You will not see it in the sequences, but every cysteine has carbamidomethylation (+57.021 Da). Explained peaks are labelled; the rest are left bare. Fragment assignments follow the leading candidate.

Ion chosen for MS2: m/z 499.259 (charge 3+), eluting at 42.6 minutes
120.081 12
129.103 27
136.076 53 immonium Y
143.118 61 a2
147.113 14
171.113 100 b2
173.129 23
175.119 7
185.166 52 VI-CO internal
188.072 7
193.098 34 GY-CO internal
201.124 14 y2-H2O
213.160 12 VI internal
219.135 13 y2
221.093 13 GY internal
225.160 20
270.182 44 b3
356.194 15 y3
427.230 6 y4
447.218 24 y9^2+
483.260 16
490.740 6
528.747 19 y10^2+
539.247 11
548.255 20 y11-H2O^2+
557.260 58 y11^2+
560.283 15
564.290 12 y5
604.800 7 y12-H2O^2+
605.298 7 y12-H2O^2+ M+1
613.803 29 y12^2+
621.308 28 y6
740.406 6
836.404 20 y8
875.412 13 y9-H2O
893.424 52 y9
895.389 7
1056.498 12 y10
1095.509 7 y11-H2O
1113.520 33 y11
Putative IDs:
1. VAVIGYGSQGHAHSL: 99%
Formula: C66H102N20O20; Calculated monoisotopic mass: 1494.7579 Da; Explained intensity: 81%; Bonds covered: 11 of 14; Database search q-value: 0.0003; Cleavage: one end was not made by the enzyme

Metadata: Enzymatic digestion was performed using trypsin. Precursors were fragmented using HCD; instrument: Q Exactive.